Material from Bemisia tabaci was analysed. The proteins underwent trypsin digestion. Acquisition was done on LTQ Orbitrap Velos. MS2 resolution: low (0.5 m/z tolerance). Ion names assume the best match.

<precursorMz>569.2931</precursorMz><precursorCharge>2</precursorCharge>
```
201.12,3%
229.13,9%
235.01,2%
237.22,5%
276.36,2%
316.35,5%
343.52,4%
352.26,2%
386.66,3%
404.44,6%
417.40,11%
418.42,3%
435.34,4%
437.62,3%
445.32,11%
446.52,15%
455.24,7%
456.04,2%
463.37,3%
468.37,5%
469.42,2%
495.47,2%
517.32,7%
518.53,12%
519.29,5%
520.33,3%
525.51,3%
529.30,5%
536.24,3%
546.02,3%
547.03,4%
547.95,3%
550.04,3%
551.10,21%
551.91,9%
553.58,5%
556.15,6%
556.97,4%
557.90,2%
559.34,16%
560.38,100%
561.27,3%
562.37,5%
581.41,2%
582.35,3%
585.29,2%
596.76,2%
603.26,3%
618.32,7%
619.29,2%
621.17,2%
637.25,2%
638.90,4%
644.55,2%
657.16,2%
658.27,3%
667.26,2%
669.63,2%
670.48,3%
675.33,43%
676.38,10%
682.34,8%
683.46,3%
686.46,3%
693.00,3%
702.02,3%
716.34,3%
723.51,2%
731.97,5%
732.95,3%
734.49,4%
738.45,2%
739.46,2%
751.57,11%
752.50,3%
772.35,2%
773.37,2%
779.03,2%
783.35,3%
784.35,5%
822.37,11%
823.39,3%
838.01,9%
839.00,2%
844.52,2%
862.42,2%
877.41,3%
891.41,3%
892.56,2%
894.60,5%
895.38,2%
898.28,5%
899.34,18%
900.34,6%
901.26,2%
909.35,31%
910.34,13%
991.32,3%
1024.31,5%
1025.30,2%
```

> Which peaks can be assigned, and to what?
y4 517.32, y5 618.32, y6 675.33, y7 822.37, y8 909.35, b2 229.13, b6 621.17, b8 862.42, y6-NH3 658.27, y8-H2O 891.41, b4-H2O 445.32, b6-H2O 603.26, b7-H2O 716.34, a2 201.12, prec-H2O^2 560.38, y5 iso1 619.29, y6 iso1 676.38, y7 iso1 823.39, y8-H2O iso1 892.56, y8 iso1 910.34

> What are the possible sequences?
IDSFGTIQEK (confidence 99%)